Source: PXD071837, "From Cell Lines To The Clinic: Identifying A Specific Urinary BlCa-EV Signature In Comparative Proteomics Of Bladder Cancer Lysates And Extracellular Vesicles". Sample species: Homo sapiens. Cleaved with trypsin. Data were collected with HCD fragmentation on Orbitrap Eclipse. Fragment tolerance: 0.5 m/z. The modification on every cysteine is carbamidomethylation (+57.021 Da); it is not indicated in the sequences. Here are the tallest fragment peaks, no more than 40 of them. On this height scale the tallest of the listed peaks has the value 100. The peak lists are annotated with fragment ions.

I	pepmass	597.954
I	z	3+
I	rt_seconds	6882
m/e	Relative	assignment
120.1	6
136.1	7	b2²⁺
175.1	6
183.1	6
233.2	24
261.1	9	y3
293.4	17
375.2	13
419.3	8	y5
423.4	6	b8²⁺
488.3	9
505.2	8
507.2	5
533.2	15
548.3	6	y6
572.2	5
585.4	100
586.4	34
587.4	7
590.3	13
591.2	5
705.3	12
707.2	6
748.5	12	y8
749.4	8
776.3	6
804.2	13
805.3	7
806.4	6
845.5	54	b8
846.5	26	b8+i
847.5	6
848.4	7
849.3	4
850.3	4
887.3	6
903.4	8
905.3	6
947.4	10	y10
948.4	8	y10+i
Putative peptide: RNAASSEEAKAEETGGGK
Probability: 0.90
Species: Homo sapiens